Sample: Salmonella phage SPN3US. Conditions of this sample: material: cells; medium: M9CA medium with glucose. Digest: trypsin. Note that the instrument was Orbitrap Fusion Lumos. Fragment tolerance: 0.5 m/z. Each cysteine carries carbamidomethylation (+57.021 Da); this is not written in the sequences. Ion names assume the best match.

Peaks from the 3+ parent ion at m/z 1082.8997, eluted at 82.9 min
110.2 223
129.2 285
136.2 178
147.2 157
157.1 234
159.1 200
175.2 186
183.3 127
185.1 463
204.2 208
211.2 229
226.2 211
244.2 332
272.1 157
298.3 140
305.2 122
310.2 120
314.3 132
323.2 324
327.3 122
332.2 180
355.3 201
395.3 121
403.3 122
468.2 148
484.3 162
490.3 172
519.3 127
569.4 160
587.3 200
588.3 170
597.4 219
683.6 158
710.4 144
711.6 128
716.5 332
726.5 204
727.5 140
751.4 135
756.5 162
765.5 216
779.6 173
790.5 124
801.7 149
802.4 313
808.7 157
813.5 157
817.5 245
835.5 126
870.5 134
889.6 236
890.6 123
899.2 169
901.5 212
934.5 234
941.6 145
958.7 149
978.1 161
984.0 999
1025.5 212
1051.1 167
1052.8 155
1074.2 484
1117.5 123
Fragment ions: {"147.2": "y1 +K", "204.2": "y2 +G", "332.2": "y3 +Q", "403.3": "y4 +A", "490.3": "y5 +S", "716.5": "y7 +PE", "817.5": "y8 +T", "779.6": "y14^2+", "899.2": "y17^2+ +PAA", "185.1": "b2 +IA", "298.3": "b3 +L", "395.3": "b4 +P", "129.2": "y1-H2O", "314.3": "y3-H2O", "157.1": "a2", "984.0": "y28^3+ or b20-H2O^2+", "110.2": "immonium H", "136.2": "immonium Y"}
What it could be:
* IALPPQPVSALVYTPAAHSANLW(diox)TPESAQGK - speculative, 35%